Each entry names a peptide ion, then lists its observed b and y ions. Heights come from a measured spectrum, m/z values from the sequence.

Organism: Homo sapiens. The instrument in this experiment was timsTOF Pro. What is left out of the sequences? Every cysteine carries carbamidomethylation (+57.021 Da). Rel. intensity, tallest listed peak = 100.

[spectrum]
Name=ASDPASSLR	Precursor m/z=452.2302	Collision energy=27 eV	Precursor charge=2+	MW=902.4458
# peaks
picco 630.357 int. 100 = y_6
picco 462.267 int. 87 = y_4
picco 533.304 int. 74 = y_5
picco 745.384 int. 57 = y_7
picco 375.235 int. 44 = y_3
picco 832.416 int. 20 = y_8

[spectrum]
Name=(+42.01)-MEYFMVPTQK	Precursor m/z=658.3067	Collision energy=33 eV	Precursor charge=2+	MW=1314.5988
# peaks
picco 473.272 int. 100 = y_4
picco 303.101 int. 88 = b_2
picco 703.381 int. 79 = y_6
picco 744.273 int. 78 = b_5
picco 850.449 int. 73 = y_7
picco 376.219 int. 67 = y_3
picco 613.233 int. 57 = b_4
picco 466.164 int. 49 = b_3
picco 1013.512 int. 45 = y_8
picco 572.340 int. 37 = y_5

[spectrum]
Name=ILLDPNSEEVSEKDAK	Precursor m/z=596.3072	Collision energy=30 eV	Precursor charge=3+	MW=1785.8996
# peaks
picco 666.818 int. 100 = y_12(2+)
picco 780.873 int. 47 = y_14(2+)
picco 561.270 int. 29 = y_10(2+)
picco 333.177 int. 29 = y_3
picco 590.314 int. 27 = y_5
picco 776.415 int. 25 = y_7
picco 724.331 int. 22 = y_13(2+)
picco 1011.499 int. 22 = b_9
picco 837.415 int. 21 = y_15(2+)
picco 905.457 int. 19 = y_8
picco 753.414 int. 19 = b_7
picco 461.272 int. 18 = y_4
picco 227.175 int. 18 = b_2
picco 453.232 int. 18 = y_8(2+)
picco 455.286 int. 17 = b_4
picco 677.346 int. 17 = y_6
picco 340.259 int. 16 = b_3
picco 618.291 int. 13 = y_11(2+)
picco 1447.655 int. 11 = y_13
picco 1121.532 int. 10 = y_10
picco 1235.575 int. 9 = y_11

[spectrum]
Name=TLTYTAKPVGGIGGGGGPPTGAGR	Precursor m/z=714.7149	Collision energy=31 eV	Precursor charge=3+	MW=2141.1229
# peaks
picco 328.180 int. 100 = y_7(2+)
picco 655.352 int. 92 = y_7
picco 832.447 int. 70 = y_20(2+)
picco 470.733 int. 64 = y_12(2+)
picco 792.923 int. 63 = b_18(2+)
picco 461.247 int. 61 = y_5
picco 746.405 int. 61 = y_18(2+)
picco 630.353 int. 59 = b_13(2+)
picco 940.460 int. 56 = y_12
picco 781.924 int. 53 = y_19(2+)
picco 385.201 int. 48 = y_9(2+)
picco 479.250 int. 48 = b_4
picco 682.357 int. 48 = y_17(2+)
picco 913.979 int. 47 = y_21(2+)
picco 584.297 int. 46 = y_15(2+)
picco 744.396 int. 45 = b_17(2+)
picco 413.712 int. 45 = y_10(2+)
picco 442.223 int. 44 = y_11(2+)
picco 651.335 int. 43 = b_6
picco 279.653 int. 43 = y_6(2+)
picco 303.178 int. 41 = y_3
picco 316.187 int. 41 = b_3
picco 555.786 int. 40 = y_14(2+)
picco 964.503 int. 40 = y_22(2+)
picco 687.375 int. 39 = b_15(2+)
picco 356.690 int. 36 = y_8(2+)
picco 712.374 int. 36 = y_8
picco 1363.708 int. 35 = y_17
picco 558.299 int. 34 = y_6
picco 769.395 int. 34 = y_9
picco 580.298 int. 33 = b_5
picco 1259.699 int. 33 = b_13
picco 826.417 int. 32 = y_10
picco 527.275 int. 30 = y_13(2+)
picco 1032.572 int. 29 = b_10
picco 975.551 int. 29 = b_9
picco 1491.803 int. 28 = y_18
picco 360.199 int. 27 = y_4
picco 1202.678 int. 26 = b_12
picco 779.430 int. 26 = b_7
picco 545.301 int. 22 = b_11(2+)
picco 1167.587 int. 18 = y_15
picco 1089.594 int. 15 = b_11
picco 883.438 int. 14 = y_11

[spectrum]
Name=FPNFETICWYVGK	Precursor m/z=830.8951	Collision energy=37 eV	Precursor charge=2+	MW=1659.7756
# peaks
picco 466.266 int. 100 = y_4
picco 245.128 int. 74 = b_2
picco 635.282 int. 69 = b_5
picco 359.171 int. 66 = b_3
picco 204.134 int. 63 = y_2
picco 506.240 int. 63 = b_4
picco 652.345 int. 53 = y_5
picco 1302.619 int. 52 = y_10
picco 736.330 int. 50 = b_6
picco 849.414 int. 46 = b_7
picco 303.203 int. 45 = y_3
picco 1155.550 int. 44 = y_9
picco 1026.508 int. 41 = y_8
picco 812.376 int. 36 = y_6
picco 1358.587 int. 26 = b_10
picco 1009.445 int. 23 = b_8
picco 925.460 int. 15 = y_7
picco 1416.662 int. 10 = y_11

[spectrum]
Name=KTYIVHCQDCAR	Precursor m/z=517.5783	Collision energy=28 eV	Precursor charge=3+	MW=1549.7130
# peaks
picco 521.214 int. 100 = y_4
picco 649.272 int. 66 = y_5
picco 371.716 int. 62 = b_6(2+)
picco 711.816 int. 55 = y_11(2+)
picco 515.761 int. 52 = b_8(2+)
picco 451.731 int. 50 = b_7(2+)
picco 523.219 int. 50 = y_8(2+)
picco 573.274 int. 48 = b_9(2+)
picco 579.761 int. 45 = y_9(2+)
picco 506.297 int. 42 = b_4
picco 605.366 int. 40 = b_5
picco 406.187 int. 33 = y_3
picco 661.292 int. 28 = y_10(2+)
picco 809.303 int. 28 = y_6
picco 742.425 int. 26 = b_6
picco 946.362 int. 26 = y_7
picco 1045.430 int. 24 = y_8
picco 473.685 int. 22 = y_7(2+)
picco 1158.514 int. 22 = y_9

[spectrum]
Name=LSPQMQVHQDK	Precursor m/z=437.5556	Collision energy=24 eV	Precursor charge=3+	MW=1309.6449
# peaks
picco 443.216 int. 100 = y_7(2+)
picco 507.245 int. 95 = y_8(2+)
picco 555.772 int. 83 = y_9(2+)
picco 377.696 int. 66 = y_6(2+)
picco 754.384 int. 66 = y_6
picco 626.326 int. 63 = y_5
picco 599.288 int. 61 = y_10(2+)
picco 527.257 int. 60 = y_4
picco 557.275 int. 53 = b_5
picco 390.198 int. 41 = y_3
picco 885.425 int. 34 = y_7
picco 1013.483 int. 26 = y_8

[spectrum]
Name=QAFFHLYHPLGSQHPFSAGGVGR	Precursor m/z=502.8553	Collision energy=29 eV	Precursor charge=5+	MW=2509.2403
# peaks
picco 733.879 int. 100 = y_15(2+)
picco 847.442 int. 67 = y_9
picco 232.140 int. 54 = y_2
picco 445.252 int. 52 = y_5
picco 516.289 int. 47 = y_6
picco 603.321 int. 46 = y_7
picco 388.230 int. 39 = y_4
picco 331.209 int. 37 = y_3
picco 1044.505 int. 37 = b_8
picco 631.299 int. 25 = b_5
picco 984.501 int. 22 = y_10
picco 750.389 int. 14 = y_8

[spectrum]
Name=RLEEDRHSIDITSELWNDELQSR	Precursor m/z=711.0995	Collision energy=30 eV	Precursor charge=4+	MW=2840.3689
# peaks
picco 747.363 int. 100 = y_6
picco 861.406 int. 97 = y_7
picco 682.849 int. 63 = b_11(2+)
picco 841.411 int. 63 = b_14(2+)
picco 524.246 int. 57 = y_8(2+)
picco 528.278 int. 55 = b_4
picco 431.207 int. 54 = y_7(2+)
picco 643.305 int. 54 = b_5
picco 262.151 int. 48 = y_2
picco 632.336 int. 48 = y_5
picco 390.210 int. 47 = y_3
picco 626.307 int. 47 = b_10(2+)
picco 897.953 int. 43 = b_15(2+)
picco 568.794 int. 42 = b_9(2+)
picco 776.889 int. 41 = b_13(2+)
picco 990.992 int. 37 = b_16(2+)
picco 1047.485 int. 35 = y_8
picco 503.294 int. 32 = y_4
picco 733.373 int. 31 = b_12(2+)
picco 739.350 int. 25 = y_12(2+)
picco 1376.644 int. 24 = y_11
picco 1160.569 int. 23 = y_9
picco 1290.620 int. 20 = b_21(2+)

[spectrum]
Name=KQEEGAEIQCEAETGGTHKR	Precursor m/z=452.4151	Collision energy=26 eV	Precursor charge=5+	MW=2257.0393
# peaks
picco 443.230 int. 100 = y_8(2+)
picco 655.363 int. 84 = y_6
picco 443.219 int. 78 = b_8(2+)
picco 386.203 int. 61 = b_3
picco 440.273 int. 59 = y_3
picco 885.454 int. 38 = y_8
picco 756.411 int. 36 = y_7
picco 643.305 int. 28 = b_6
picco 623.286 int. 24 = y_11(2+)
picco 572.267 int. 21 = b_5
picco 772.347 int. 19 = b_7
picco 598.342 int. 17 = y_5
picco 541.320 int. 8 = y_4

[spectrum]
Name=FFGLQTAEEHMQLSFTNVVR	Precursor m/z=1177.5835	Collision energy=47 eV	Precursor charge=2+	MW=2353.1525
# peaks
picco 935.531 int. 100 = y_8
picco 588.346 int. 40 = y_5
picco 1063.589 int. 39 = y_9
picco 352.166 int. 37 = b_3
picco 487.299 int. 19 = y_4

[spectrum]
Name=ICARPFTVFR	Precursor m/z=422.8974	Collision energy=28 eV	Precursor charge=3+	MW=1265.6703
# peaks
picco 577.300 int. 100 = y_9(2+)
picco 383.716 int. 53 = y_6(2+)
picco 497.285 int. 47 = y_8(2+)
picco 501.260 int. 45 = b_4
picco 522.303 int. 41 = y_4
picco 322.187 int. 37 = y_2
picco 669.372 int. 36 = y_5
picco 766.425 int. 26 = y_6

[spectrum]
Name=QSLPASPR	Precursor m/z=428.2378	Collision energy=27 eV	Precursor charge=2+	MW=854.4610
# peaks
picco 527.294 int. 100 = y_5
picco 430.241 int. 60 = y_4
picco 359.204 int. 52 = y_3
picco 497.272 int. 49 = b_5
picco 640.378 int. 46 = y_6
picco 727.410 int. 28 = y_7